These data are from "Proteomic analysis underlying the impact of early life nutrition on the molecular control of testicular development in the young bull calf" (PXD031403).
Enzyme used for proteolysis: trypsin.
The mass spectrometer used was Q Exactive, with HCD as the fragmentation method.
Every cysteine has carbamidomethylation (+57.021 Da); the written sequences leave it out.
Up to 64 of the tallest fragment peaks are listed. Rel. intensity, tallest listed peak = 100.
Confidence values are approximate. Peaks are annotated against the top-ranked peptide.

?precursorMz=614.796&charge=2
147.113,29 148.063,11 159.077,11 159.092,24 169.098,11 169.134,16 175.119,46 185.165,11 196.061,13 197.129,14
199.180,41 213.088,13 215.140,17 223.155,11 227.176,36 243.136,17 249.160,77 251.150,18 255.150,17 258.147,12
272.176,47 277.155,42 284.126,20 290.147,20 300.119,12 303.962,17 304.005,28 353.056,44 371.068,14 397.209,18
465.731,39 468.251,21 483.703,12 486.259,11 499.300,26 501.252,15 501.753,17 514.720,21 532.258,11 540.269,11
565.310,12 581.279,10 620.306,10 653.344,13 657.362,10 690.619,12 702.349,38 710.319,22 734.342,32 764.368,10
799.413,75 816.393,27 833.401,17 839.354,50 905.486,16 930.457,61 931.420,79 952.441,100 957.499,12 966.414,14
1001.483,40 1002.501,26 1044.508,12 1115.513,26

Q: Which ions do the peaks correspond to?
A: 952.441 is y7+ | 249.160 is a2+ | 839.354 is y6+ | 175.119 is y1+ | 277.155 is b2+ | 1115.513 is y8+ | 710.319 is y5+ | 581.279 is y4+

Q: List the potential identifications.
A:
- IYLEENYER | 0.99

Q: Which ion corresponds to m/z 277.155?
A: The peak at m/z 277.155 comes from b2+, that is, the first 2 residues (IY), charge 1+.

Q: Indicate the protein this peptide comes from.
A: Integral membrane protein 2C (ITM2C, A2VDN0), residues 124 to 132.